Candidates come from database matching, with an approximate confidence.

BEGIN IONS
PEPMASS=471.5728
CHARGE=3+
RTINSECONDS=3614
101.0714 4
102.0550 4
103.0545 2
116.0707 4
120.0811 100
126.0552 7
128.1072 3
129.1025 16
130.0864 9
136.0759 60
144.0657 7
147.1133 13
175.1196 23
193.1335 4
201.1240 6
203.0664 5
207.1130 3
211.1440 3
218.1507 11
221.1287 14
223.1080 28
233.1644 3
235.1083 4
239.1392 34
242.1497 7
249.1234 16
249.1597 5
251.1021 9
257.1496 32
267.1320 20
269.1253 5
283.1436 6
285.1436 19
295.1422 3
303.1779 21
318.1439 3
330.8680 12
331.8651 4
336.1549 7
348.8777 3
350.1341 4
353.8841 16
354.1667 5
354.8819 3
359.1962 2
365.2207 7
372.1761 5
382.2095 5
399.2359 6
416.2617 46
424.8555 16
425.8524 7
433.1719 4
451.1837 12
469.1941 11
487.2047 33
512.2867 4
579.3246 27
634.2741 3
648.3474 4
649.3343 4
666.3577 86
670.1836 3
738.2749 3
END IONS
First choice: [Acetyl]-ELSDFISYLQR (99%)
Chemical formula: C64H97N15O21
Error: -1.3 ppm
Share of listed intensity explained: 68%
Bonds covered: 9 of 10
Protein: Protein disulfide-isomerase A3 (PDIA3, P30101)
Order not shown by the fragments: E1-L2
Ions assigned:
* 175.1196 = y1 +R
* 303.1779 = y2 +Q
* 416.2617 = y3 +L
* 579.3246 = y4 +Y
* 666.3577 = y5 +S
* 285.1436 = b2 +[Acetyl]-EL
* 372.1761 = b3 +S
* 487.2047 = b4 +D
* 634.2741 = b5 +F
* 399.2359 = y3-NH3
* 648.3474 = y5-H2O
* 649.3343 = y5-NH3
* 267.1320 = b2-H2O
* 354.1667 = b3-H2O
* 469.1941 = b4-H2O
* 144.0657 = a1
* 257.1496 = a2
* 201.1240 = int(LS)
* 203.0664 = int(SD)
* 223.1080 = int(SY-CO)
* 242.1497 = int(LQ)
* 251.1021 = int(SY)
* 350.1341 = int(SDF)
* 101.0714 = imm Q
* 102.0550 = imm E
* 120.0811 = imm F
* 136.0759 = imm Y

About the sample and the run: The origin of the sample is Homo sapiens. Conditions of this sample: material: ejaculated spermatozoa. Cleaved with trypsin. The experiment used HCD for fragmentation.